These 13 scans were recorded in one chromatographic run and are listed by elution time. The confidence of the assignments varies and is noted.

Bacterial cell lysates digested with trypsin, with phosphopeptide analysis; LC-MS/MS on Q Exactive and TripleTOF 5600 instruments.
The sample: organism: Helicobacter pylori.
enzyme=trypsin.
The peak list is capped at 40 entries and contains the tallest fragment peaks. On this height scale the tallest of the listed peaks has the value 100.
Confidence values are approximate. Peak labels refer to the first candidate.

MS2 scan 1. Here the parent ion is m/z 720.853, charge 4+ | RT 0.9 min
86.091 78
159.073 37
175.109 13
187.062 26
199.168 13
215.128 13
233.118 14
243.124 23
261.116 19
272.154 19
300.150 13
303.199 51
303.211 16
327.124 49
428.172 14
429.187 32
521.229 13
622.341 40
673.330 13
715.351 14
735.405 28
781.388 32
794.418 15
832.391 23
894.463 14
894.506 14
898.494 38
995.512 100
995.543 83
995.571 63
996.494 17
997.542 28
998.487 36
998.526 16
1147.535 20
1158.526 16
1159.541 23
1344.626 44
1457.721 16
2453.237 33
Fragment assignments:
* 303.211 = y2 +KR
* 622.341 = y5 +GFD
* 735.405 = y6 +L
* 898.494 = y7 +Y
* 995.543 = y8 +P
* 300.150 = b3 +DAI
* 673.330 = b11^2
* 715.351 = b12-17^2
* 1344.626 = b23-18^2
Call: DAIEWC(+57.02)GFRPLTPNDIPYLGFDKR 90%
PTMs: carbamidomethylation on C6
Intensity explained: 25%

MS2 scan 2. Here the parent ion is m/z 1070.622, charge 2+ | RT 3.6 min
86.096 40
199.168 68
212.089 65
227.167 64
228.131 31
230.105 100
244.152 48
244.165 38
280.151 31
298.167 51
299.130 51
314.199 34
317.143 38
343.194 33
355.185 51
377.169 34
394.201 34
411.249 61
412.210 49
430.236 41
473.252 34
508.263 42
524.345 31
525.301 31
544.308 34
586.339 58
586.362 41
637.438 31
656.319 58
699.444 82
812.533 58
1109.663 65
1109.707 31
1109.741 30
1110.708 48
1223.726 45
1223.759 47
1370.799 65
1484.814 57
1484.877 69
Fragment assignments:
* 244.165 = y2 +PK
* 586.362 = y5 +LTQ
* 699.444 = y6 +L
* 812.533 = y7 +L
* 1109.707 = y10 +PSL
* 1223.726 = y11 +N
* 1370.799 = y12 +F
* 1484.877 = y13 +N
* 525.301 = b5-18
* 524.345 = internal PSLLL
* 86.096 = imm L/I
Call: ILSTQINFNPSLLLLTQPK 90%
PTMs: none
Intensity explained: 28%

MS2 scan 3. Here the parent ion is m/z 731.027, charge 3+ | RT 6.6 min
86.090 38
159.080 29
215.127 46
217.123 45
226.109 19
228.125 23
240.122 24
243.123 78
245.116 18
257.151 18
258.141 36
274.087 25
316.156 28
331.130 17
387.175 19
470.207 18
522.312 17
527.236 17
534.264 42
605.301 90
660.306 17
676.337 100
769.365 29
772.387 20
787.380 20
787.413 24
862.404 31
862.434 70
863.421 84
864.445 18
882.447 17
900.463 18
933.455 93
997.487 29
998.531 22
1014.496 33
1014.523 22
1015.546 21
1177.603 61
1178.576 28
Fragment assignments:
* 534.264 = y4
* 605.301 = y5 +A
* 676.337 = y6 +A
* 862.434 = y7 +W
* 933.455 = y8 +A
* 1177.603 = y10 +PF
* 787.380 = b8
* 900.463 = b9 +L
* 1014.523 = b10 +N
* 258.141 = y2-17
* 769.365 = b8-18
* 882.447 = b9-18
* 997.487 = b10-17
Call: IELGTDTGLNPFAWAAC(+57.02)VQK 90%
PTMs: carbamidomethylation on C17
Intensity explained: 45%

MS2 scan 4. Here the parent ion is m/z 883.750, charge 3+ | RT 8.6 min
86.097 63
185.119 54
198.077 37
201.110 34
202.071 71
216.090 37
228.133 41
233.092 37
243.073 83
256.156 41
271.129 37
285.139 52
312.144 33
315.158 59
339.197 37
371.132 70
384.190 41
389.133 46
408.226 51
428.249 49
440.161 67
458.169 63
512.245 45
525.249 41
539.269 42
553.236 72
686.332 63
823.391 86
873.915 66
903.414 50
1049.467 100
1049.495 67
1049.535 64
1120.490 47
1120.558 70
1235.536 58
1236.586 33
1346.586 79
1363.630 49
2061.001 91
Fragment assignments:
* 408.226 = y3 +FNK
* 539.269 = y4 +M
* 686.332 = y5 +F
* 823.391 = y6 +H
* 1049.495 = y8 +PE
* 525.249 = y8^2
* 1235.536 = y10 +DA
* 1363.630 = y11 +Q
* 873.915 = y15^2
* 2061.001 = y18 +SNI
* 903.414 = b8
* 1346.586 = y11-17
* 371.132 = b3-18
* 458.169 = b4-18
* 233.092 = a2
* 228.133 = internal NI
* 428.249 = internal LSNI
* 86.097 = imm L/I
Call: EMQSLSNILNGVQDAPEHFMFNK 90%
PTMs: none
Intensity explained: 48%

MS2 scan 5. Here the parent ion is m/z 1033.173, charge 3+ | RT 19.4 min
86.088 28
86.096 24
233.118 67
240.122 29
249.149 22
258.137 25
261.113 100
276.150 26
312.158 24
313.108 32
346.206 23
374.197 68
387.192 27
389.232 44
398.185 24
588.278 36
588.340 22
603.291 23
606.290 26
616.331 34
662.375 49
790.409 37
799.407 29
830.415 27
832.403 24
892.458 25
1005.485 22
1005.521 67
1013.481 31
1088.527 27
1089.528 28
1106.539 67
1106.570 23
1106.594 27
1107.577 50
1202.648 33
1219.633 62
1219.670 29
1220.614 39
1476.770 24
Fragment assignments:
* 790.409 = y6
* 1005.521 = y8 +NT
* 1106.539 = y9 +T
* 1219.633 = y10 +L
* 1476.770 = y13 +GSI
* 606.290 = b5
* 387.192 = y6-17^2
* 1088.527 = y9-18
* 1089.528 = y9-17
* 588.278 = b5-18
* 830.415 = b7-18
* 616.331 = internal PYILE
* 86.096 = imm L/I
Call: TMPYILEGGSIESDGAGSILTNTQC(+57.02)LLEK 60%

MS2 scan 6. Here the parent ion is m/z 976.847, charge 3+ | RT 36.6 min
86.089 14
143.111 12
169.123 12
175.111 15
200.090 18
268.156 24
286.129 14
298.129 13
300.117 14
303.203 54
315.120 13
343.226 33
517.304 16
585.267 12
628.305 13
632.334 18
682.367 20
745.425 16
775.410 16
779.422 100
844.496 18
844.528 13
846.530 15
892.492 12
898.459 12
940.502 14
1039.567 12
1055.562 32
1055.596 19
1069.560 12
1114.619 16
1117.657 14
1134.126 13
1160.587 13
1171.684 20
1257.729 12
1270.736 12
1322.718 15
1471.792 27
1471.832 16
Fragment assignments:
* 517.304 = y4
* 632.334 = y5 +D
* 745.425 = y6 +L
* 844.496 = y7 +V
* 1270.736 = y11
* 1471.792 = y13 +SN
* 1134.126 = y21^2
* 775.410 = b7
Call: AQFDSLIGNANNLVSNVNNVVLDVDKR 90%
PTMs: none
Intensity explained: 18%

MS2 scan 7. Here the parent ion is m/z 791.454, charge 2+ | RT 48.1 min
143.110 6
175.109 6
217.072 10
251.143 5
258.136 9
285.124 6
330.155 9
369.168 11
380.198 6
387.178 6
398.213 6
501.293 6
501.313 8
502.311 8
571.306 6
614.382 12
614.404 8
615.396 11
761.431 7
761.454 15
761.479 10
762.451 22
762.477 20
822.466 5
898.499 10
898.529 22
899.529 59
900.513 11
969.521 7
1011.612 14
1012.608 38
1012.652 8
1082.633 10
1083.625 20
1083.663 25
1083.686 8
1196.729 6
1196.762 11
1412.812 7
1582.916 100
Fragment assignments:
* 501.313 = y5
* 614.404 = y6 +L
* 761.479 = y7 +F
* 898.529 = y8 +H
* 1011.612 = y9 +L
* 1082.633 = y10 +A
* 571.306 = b6
Call: GLSELALHFLGGVLR 90%
PTMs: none
Intensity explained: 14%

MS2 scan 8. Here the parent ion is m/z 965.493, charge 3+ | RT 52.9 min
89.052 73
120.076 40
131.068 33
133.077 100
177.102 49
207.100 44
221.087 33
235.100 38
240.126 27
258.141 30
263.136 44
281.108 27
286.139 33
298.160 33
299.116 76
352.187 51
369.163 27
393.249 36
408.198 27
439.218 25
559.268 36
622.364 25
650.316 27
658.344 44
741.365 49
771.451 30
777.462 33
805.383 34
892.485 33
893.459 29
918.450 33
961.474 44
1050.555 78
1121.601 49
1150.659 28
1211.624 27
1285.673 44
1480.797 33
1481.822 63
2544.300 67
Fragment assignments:
* 393.249 = y3 +FVK
* 777.462 = y7
* 892.485 = y8 +D
* 1050.555 = y10 +SA
* 1121.601 = y11 +A
* 1480.797 = y14 +PVY
* 286.139 = b3 +GVE
* 805.383 = b8
* 918.450 = b9 +I
* 258.141 = a3
* 622.364 = internal PLNTPV
Call: GVESGIDFIAPLNTPVYASADGIVDFVK 90%
PTMs: none
Intensity explained: 25%

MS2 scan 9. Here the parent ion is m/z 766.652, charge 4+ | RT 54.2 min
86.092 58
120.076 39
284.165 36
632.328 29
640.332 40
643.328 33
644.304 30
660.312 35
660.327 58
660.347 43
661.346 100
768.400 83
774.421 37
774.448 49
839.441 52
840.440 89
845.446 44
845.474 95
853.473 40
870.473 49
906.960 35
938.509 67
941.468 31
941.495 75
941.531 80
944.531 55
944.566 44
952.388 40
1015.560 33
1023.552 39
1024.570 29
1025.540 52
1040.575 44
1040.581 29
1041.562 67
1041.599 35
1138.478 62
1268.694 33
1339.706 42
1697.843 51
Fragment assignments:
* 640.332 = y5
* 768.400 = y7 +GA
* 839.441 = y8 +A
* 938.509 = y9 +V
* 1697.843 = y18
* 660.327 = b6
* 870.473 = b8 +PI
* 941.495 = b9 +A
* 1040.575 = b10 +V
* 661.346 = y13-17^2
* 1023.552 = b10-17
Call: APYTNLPIAVLVNGGSASASEIVAGALQDHK 90%
PTMs: none
Intensity explained: 33%

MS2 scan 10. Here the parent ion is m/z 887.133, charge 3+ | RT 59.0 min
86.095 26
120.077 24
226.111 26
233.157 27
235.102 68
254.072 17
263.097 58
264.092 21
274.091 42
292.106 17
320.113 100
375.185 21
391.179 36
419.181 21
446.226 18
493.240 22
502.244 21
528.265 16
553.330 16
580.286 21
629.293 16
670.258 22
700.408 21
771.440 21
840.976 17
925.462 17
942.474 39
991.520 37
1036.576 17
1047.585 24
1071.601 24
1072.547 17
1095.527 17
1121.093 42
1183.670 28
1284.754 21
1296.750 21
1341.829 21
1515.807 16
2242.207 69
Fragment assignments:
* 942.474 = y8
* 1183.670 = y10 +IK
* 1296.750 = y11 +L
* 840.976 = y15^2
* 1047.585 = y19^2
* 1121.093 = y20^2 +F
* 925.462 = y8-17
* 86.095 = imm L/I
Call: DFGVFINADGIDVLIKNEDLNPLK 90%
PTMs: none
Intensity explained: 19%

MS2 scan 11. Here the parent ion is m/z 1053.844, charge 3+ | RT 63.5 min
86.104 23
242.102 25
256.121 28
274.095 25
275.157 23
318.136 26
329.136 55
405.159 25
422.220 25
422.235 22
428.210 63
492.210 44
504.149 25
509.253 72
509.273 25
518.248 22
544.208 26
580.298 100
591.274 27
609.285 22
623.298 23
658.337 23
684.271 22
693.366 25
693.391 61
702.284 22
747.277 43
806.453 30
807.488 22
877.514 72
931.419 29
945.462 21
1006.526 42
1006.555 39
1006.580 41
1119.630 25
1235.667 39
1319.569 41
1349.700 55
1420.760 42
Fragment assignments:
* 422.235 = y4
* 509.273 = y5 +S
* 580.298 = y6 +A
* 693.391 = y7 +I
* 877.514 = y9 +AL
* 1006.555 = y10 +E
* 1119.630 = y11 +I
* 1349.700 = y13 +DD
* 609.285 = b6
* 428.210 = b5-18
* 591.274 = b6-18
Call: VSSATYITGDDDKDLASADDIEALIASFGAK 90%
PTMs: none
Intensity explained: 36%

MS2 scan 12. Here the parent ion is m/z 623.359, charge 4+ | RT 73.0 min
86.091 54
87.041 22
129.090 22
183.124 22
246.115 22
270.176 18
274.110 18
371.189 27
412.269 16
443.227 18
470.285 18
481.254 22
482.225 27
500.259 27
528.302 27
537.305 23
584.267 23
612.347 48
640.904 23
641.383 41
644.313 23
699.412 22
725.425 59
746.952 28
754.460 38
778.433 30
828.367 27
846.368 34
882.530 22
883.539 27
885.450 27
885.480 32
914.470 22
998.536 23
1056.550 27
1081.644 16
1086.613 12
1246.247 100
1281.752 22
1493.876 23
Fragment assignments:
* 612.347 = y5
* 725.425 = y6 +L
* 885.450 = y7 +C(+57.02)
* 443.227 = y7^2
* 998.536 = y8 +I
* 1281.752 = y11 +AIV
* 641.383 = y11^2
* 882.530 = b8
* 1081.644 = b11 +AGA
* 746.952 = b15^2
* 481.254 = y4-18
* 371.189 = internal LEAG
Call: VAVKELLEAGAKAIVIC(+57.02)LLQSHK 90%
PTMs: carbamidomethylation on C17
Intensity explained: 31%

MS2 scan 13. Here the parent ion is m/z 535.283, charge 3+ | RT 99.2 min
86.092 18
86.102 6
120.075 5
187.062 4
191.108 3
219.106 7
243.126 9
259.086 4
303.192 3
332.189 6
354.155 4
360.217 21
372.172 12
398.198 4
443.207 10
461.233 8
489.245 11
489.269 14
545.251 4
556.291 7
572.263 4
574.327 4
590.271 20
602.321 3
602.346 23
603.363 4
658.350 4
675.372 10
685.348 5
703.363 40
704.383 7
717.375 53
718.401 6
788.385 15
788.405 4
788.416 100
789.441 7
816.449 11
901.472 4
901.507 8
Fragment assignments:
* 489.269 = y5
* 602.346 = y6 +L
* 717.375 = y7 +D
* 788.416 = y8 +A
* 901.507 = y9 +I
* 461.233 = b4
* 590.271 = b5 +E
* 703.363 = b6 +L
* 816.449 = b7 +I
* 572.263 = b5-18
* 685.348 = b6-18
* 675.372 = a6
* 372.172 = internal LEE
Call: FALEELIADLEGGVK 99%
PTMs: none
Intensity explained: 63%